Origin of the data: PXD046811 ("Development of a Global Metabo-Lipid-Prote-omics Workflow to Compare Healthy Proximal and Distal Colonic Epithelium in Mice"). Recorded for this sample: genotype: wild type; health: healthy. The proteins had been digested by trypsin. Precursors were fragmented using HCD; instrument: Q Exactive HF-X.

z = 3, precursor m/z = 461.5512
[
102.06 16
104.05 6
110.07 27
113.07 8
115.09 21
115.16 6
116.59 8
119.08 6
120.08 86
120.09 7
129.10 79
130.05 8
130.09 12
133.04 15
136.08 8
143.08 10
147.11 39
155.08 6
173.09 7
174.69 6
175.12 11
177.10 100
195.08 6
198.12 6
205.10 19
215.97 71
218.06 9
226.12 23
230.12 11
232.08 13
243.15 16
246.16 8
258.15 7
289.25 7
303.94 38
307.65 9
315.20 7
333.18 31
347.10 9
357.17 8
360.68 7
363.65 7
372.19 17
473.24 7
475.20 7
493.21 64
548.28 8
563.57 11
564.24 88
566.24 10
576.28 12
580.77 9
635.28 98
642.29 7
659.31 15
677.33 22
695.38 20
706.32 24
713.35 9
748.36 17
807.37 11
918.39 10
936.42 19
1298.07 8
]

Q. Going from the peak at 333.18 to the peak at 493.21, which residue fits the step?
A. Peak-to-peak difference 160.03; matches cysteine (C) with carbamidomethylation, residue mass 160.03.

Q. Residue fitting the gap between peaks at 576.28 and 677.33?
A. The observed gap, 101.05, agrees with the residue mass of threonine (T), 101.05.

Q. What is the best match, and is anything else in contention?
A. GFNKETAAAC[+57.0215]GEK
ID confidence: high
Alternative assignments: none close

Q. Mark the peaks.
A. 102.06 Imm-E, 115.09 int AA-28, 120.08 Imm-F, 129.10 y1-18, 130.09 y1-17, 133.04 Imm-C(cam), 143.08 int AA, 147.11 y1, 155.08 int TA-18, 173.09 int TA, 177.10 a2, 205.10 b2, 218.06 int C[+57.0215]G, 232.08 int AC[+57.0215], 243.15 int NK, 258.15 y2-18, 333.18 y3, 347.10 int C[+57.0215]GE, 372.19 int NKE, 473.24 int NKET, 475.20 y4-18, 493.21 y4, 564.24 y5, 576.28 b5, 580.77 y11-18^2+, 635.28 y6, 659.31 b6-18, 677.33 b6, 706.32 y7, 748.36 b7, 807.37 y8, 918.39 y9-18, 936.42 y9

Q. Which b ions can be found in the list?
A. b2, b5, b6 and b7.

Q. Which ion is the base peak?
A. What appears at m/z 177.10 is a2, namely the first 2 residues (GF), charge 1+, minus CO.

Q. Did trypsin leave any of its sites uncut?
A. n = 1; after K4.

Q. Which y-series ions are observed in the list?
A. y1, y3, y4, y5, y6, y7, y8 and y9.